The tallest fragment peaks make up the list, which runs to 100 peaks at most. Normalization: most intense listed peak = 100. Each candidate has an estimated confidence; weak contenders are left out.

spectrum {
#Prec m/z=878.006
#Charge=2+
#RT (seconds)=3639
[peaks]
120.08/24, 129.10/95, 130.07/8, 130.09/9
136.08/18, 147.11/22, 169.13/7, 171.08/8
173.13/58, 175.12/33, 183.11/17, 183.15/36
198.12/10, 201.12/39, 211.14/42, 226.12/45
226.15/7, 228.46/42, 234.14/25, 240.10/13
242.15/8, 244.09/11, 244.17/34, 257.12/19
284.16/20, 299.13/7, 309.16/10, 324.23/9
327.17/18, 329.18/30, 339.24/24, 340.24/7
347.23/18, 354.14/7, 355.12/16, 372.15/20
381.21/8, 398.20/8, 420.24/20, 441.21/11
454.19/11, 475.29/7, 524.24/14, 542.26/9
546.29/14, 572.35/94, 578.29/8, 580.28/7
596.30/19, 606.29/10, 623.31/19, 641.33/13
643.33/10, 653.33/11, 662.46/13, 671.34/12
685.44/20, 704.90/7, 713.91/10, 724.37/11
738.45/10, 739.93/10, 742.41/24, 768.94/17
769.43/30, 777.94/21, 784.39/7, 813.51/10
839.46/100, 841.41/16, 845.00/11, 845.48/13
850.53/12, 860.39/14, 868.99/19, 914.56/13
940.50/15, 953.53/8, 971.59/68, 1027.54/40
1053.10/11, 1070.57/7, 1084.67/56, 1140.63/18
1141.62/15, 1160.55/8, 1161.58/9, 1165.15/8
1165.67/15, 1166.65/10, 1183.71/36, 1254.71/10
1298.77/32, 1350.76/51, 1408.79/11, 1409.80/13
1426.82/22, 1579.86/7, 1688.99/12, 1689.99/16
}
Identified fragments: 147.11 -> y1 | 234.14 -> y2 | 347.23 -> y3 | 475.29 -> y4 | 572.35 -> y5 | 685.44 -> y6 | 813.51 -> y7 | 914.56 -> y8 | 971.59 -> y9 | 1084.67 -> y10 | 1298.77 -> y12 | 1426.82 -> y13 | 713.91 -> y13^2+ | 777.94 -> y14^2+ | 201.12 -> b2 | 329.18 -> b3 | 671.34 -> b6 | 1070.57 -> b10 | 1408.79 -> b13 | 704.90 -> b13^2+ | 129.10 -> y1-18 | 130.09 -> y1-17 | 1409.80 -> y13-17 | 768.94 -> y14-18^2+ | 769.43 -> y14-17^2+ | 183.11 -> b2-18 | 653.33 -> b6-18 | 1165.67 -> b11-18 | 1166.65 -> b11-17 | 173.13 -> a2 | 868.99 -> prec-18^2+ | 372.15 -> internal QQD
Proposed peptides:
* SIQQDVLGTKLPQLSK: secure, 99%
Modifications: none; Calculated mass: 1753.9938 Da; Matched intensity: 42%; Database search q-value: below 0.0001; Protein match: PWWP domain-containing DNA repair factor 3A (PWWP3A, Q2TAK8); Organism: Homo sapiens; Measured neutral mass: 1753.997 Da; Residues whose order the peaks leave open: S1-I2, D5-V6
Apparently also in the isolation window: ISTPQTNTVPIKPLISTPPVSSQPK, charge 3, m/z 877.50; its peaks: 244.17 -> y2 | 546.29 -> y5 | 742.41 -> y7 | 839.46 -> y8 | 940.50 -> y9 | 1027.54 -> y10 | 1140.63 -> y11 | 1350.76 -> y13 | 1688.99 -> y16

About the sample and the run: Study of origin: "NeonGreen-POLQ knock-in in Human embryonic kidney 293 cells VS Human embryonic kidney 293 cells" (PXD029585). organism=Homo sapiens. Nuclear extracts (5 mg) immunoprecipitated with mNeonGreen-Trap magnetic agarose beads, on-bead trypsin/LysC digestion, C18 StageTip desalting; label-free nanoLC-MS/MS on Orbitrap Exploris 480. Conditions of this sample: strain: HEK-293T; material: nuclear extract; extract: mNeonGreen-Trap immunoprecipitation. Enzyme: trypsin. The mass spectrometer used was Orbitrap Exploris 480, with HCD as the fragmentation method.